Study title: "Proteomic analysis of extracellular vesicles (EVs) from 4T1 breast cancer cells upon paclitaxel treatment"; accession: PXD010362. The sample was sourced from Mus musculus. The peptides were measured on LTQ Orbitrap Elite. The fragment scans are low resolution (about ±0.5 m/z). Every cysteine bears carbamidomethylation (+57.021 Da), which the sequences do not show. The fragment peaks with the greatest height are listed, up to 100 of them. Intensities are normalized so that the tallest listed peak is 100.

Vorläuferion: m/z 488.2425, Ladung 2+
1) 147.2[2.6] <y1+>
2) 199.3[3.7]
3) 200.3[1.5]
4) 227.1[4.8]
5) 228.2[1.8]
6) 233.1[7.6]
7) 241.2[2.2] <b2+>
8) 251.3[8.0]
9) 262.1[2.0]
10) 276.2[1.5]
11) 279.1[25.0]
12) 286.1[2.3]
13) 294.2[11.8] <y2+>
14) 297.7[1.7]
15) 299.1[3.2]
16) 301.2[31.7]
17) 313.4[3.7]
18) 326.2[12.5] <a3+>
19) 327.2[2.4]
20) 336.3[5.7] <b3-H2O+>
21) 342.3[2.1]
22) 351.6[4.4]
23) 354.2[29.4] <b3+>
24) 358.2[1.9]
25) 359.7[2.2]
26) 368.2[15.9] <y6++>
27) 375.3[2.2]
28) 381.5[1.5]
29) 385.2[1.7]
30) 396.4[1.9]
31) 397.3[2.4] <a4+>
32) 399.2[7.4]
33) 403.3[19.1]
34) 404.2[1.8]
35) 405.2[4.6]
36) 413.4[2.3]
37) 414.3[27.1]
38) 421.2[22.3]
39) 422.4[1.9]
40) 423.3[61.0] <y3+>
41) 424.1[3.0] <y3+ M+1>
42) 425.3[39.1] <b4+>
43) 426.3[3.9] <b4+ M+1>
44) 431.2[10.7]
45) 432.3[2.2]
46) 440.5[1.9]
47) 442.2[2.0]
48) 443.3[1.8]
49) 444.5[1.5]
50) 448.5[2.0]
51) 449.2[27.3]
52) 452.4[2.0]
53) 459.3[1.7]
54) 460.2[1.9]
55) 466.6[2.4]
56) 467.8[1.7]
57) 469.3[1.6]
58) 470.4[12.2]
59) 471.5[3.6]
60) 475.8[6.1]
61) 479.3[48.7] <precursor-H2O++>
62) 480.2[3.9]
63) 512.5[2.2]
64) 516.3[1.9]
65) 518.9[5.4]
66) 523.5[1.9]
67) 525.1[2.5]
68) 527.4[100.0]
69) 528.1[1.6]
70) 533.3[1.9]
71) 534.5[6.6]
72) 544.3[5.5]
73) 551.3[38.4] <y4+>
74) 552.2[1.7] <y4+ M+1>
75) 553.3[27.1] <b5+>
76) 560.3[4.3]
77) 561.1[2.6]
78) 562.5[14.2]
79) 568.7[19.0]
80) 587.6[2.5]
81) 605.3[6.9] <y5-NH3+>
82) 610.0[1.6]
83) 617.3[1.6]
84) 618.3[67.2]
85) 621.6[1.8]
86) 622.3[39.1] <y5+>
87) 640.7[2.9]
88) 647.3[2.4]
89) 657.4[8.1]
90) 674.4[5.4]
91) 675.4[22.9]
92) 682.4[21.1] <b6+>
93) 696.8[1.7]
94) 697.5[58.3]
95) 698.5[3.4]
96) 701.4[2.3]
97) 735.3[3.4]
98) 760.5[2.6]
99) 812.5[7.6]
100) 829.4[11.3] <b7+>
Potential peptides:
1. (-17.03)-QEIAQEFK: 99%
Modifications: ammonia loss on the N-terminus; Theoretical neutral mass: 974.4709 Da; Error: -0.5 ppm; Intensity explained: 37%; Source protein: Annexin A5 (Anxa5, P48036); Organism: Mus musculus